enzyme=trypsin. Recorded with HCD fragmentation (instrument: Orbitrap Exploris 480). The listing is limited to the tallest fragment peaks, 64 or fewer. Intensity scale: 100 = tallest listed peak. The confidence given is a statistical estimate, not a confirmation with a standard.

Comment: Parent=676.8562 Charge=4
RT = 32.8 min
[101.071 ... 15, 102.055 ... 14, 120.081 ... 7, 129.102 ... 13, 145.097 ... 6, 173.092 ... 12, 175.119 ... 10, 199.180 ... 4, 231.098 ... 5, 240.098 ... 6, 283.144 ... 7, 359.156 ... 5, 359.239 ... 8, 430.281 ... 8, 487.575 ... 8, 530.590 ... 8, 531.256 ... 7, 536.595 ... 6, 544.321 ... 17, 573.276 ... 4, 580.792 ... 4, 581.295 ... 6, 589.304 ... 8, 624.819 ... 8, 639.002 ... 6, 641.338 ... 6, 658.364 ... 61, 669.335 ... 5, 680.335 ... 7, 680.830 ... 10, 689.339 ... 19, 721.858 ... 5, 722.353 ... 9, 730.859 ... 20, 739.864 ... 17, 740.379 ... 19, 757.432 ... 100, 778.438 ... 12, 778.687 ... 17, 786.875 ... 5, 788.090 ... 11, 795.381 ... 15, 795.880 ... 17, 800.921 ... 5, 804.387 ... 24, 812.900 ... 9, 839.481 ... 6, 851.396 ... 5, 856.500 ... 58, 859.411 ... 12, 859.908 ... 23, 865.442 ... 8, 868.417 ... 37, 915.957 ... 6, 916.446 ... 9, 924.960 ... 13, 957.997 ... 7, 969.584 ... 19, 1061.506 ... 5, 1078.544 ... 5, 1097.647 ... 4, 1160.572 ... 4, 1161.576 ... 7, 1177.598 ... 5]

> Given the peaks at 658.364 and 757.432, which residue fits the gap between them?
Difference 99.068, in line with valine (V) (residue mass 99.068).

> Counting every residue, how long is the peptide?
Length: 25 residues.

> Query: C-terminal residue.
Arginine, written R.

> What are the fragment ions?
a1 = 101.071; immonium E = 102.055; y1 = 175.119; internal ET = 231.098; internal TEQ = 359.156; y3 = 359.239; y4 = 430.281; b10-NH3(2+) = 531.256; b15(3+) = 536.595; y5 = 544.321; b11-NH3(2+) = 580.792; b11-NH3(2+) iso1 = 581.295; b11(2+) = 589.304; b12(2+) = 624.819; y6-NH3 = 641.338; y6 = 658.364; b13-H2O(2+) = 680.335; b13-NH3(2+) = 680.830; b13(2+) = 689.339; b14-H2O(2+) = 730.859; b14(2+) = 739.864; y7 = 757.432; b15-H2O(2+) = 795.381; b15-NH3(2+) = 795.880; b15(2+) = 804.387; y8-NH3 = 839.481; y8 = 856.500; b16-H2O(2+) = 859.411; b16-NH3(2+) = 859.908; b16(2+) = 868.417; b17-H2O(2+) = 915.957; b17-NH3(2+) = 916.446; b17(2+) = 924.960; y9 = 969.584; b10-NH3 = 1061.506; y10 = 1097.647; b11-NH3 = 1160.572; b11 = 1177.598

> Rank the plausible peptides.
QAEQGKHDAIVAETEQLVVNNAALR
Confidence: 99%